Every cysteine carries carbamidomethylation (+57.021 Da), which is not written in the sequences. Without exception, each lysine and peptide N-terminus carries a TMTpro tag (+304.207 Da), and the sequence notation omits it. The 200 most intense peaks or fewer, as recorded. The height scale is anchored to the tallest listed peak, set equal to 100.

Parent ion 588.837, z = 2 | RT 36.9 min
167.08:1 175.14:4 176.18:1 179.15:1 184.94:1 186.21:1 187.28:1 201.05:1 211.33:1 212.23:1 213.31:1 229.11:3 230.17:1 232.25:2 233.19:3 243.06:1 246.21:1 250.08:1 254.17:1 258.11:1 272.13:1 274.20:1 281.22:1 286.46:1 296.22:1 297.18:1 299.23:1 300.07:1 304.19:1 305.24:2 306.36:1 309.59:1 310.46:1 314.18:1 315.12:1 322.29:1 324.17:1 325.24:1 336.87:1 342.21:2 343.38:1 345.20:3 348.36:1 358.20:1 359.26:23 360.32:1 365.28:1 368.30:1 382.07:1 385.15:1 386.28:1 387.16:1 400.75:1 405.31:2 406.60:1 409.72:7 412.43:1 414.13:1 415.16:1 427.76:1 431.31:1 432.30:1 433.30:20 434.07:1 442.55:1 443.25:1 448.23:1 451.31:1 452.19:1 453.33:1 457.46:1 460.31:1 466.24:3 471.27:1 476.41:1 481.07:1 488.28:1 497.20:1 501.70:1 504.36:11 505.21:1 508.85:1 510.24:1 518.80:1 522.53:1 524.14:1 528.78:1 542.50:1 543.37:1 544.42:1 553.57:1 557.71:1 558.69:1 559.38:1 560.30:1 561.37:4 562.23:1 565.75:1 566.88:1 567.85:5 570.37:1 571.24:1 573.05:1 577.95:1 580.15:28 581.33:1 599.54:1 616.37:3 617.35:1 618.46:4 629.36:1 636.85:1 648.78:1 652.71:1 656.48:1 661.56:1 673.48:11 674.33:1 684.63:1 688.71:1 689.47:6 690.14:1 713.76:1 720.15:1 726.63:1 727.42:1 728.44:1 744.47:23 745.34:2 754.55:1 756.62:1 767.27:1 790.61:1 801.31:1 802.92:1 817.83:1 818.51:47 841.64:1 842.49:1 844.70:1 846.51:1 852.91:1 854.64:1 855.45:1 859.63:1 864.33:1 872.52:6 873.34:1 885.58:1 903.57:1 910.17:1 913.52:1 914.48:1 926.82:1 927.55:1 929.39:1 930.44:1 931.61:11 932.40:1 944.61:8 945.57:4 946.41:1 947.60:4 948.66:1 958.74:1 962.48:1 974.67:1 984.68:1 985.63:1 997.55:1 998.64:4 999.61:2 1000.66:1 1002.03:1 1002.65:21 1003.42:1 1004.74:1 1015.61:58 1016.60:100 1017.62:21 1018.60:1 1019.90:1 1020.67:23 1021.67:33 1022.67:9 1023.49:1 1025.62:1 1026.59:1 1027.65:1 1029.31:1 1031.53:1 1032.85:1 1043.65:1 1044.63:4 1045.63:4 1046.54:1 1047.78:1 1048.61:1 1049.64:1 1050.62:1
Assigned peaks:
b6 818.51
prec-H2O 2+ 580.15
y3 359.26
y8 744.47
b8 1002.65
b1 433.30
b7 931.61
y7 673.48
b2 504.36
b5 689.47
y1 175.14
b3 561.37
b4 618.46
y6 616.37
y2-NH3 229.11
y3-NH3 342.21
a1 405.31
y8 isotope 745.34
y7 isotope 674.33
y3 isotope 360.32
b3 isotope 562.23
y6 isotope 617.35
b2 isotope 505.21
Candidate sequences:
1) QAGGAELAR - favoured, 70%
2) QAGGAEIAR - outside chance, 30%
These differ only by I and L, which have the same mass.

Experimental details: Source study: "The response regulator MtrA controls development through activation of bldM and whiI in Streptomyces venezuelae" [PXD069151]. Sample origin: Streptomyces venezuelae. Sample details: strain: NRRL B-65442; material: mycelium from agar colonies; time: 5 days; mixed channels: wild type and mtrA deletion, each on MYM agar and R2YE agar; genome: NZ_CP018074.1. The digest was prepared with trypsin. Instrument: Orbitrap Eclipse; fragmentation: CID. Fragments were measured at unit resolution, so match them within 0.5 m/z.